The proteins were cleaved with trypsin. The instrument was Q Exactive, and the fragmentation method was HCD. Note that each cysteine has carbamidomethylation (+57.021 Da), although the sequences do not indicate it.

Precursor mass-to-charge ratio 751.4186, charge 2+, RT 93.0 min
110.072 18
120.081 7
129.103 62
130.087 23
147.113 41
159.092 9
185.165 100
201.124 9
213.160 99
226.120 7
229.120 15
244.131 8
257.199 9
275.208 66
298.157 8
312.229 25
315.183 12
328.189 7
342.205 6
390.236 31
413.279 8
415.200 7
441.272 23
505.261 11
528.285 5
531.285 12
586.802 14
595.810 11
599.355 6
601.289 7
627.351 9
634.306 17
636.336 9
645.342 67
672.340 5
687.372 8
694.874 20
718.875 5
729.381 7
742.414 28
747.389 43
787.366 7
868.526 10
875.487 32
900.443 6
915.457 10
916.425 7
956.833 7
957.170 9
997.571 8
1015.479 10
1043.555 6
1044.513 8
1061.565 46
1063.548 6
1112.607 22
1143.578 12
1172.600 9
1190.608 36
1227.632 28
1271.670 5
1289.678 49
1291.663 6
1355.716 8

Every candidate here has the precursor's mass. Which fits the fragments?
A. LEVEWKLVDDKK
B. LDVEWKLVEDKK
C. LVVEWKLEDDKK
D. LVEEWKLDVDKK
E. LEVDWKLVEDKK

LVVEWKLEDDKK, labeled C. b and y ions matched: 10 for A, 9 for B, 23 for C, 11 for D and 8 for E.

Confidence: 0.99
Assigned peaks: y1-H2O+ at 129.103; y1-NH3+ at 130.087; y1+ at 147.113; immonium W at 159.092; a2+ at 185.165; int(VE-CO) at 201.124; b2+ at 213.160; int(VE) at 229.120; int(DK) at 244.131; y2-H2O+ at 257.199; y2+ at 275.208; b3+ at 312.229; int(WK) at 315.183; int(VVE) at 328.189; y3+ at 390.236; a4+ at 413.279; int(VEW) at 415.200; b4+ at 441.272; y4+ at 505.261; y8++ at 531.285; y9-H2O++ at 586.802; y9++ at 595.810; a5+ at 599.355; b5+ at 627.351; y5+ at 634.306; y10-H2O++ at 636.336; y10++ at 645.342; y11++ at 694.874; y6-H2O+ at 729.381; prec-H2O++ at 742.414; y6+ at 747.389; b7+ at 868.526; y7+ at 875.487; b8+ at 997.571; y8-H2O+ at 1043.555; y8+ at 1061.565; b9+ at 1112.607; y9-H2O+ at 1172.600; y9+ at 1190.608; b10+ at 1227.632; y10-H2O+ at 1271.670; y10+ at 1289.678; b11+ at 1355.716